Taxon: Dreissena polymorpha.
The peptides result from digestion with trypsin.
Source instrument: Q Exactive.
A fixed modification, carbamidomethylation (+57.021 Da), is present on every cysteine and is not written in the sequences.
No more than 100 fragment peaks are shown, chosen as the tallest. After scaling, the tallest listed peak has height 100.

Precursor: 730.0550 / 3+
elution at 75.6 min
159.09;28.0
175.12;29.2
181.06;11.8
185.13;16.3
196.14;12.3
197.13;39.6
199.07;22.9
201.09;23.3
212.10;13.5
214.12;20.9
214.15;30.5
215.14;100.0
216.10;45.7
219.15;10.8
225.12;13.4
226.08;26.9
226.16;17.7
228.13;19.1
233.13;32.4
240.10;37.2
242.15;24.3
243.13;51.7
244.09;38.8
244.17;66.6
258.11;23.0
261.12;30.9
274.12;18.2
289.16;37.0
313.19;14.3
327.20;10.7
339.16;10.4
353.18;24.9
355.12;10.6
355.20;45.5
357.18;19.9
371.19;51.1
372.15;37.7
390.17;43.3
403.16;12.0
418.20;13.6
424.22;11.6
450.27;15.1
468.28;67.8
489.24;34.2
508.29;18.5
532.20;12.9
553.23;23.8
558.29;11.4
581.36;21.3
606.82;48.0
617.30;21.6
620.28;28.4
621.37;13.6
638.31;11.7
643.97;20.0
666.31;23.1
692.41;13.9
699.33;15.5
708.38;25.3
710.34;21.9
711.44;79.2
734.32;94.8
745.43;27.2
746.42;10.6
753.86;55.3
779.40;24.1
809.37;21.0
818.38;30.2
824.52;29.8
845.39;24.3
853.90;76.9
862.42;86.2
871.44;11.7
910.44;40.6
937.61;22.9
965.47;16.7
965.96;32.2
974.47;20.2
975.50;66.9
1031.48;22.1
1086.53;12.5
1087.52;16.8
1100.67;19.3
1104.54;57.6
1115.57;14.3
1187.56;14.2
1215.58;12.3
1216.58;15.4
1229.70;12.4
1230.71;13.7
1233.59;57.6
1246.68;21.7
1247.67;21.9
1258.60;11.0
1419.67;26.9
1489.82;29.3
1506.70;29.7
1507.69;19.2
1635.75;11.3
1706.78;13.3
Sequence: NEQLDVPYEYLLPEKIPK (0.99)
Modifications: none
Bond coverage: 9 of 17
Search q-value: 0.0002
Protein match: Uncharacterized protein (DPMN_109177, A0A9D4QLQ9)
Matched peaks:
ion	m/z
a2	216.10
b2-H2O	226.08
y2-H2O	226.16
b2	244.09
y2	244.17
b3-NH3	355.12
b3	372.15
b6	699.33
y6	711.44
y7	824.52
y8	937.61
y9	1100.67
y10	1229.70
y12	1489.82
Probably mixed in: LEQLAESWEELKNMAENR [z=3] - y1 175.12, b2 243.13, y2 289.16, b3 371.19, y3 418.20, y4 489.24, y5 620.28, y6 734.32, y7 862.42, y8 975.50, y9 1104.54, y10 1233.59, y11 1419.67, y12 1506.70, y13 1635.75, y14 1706.78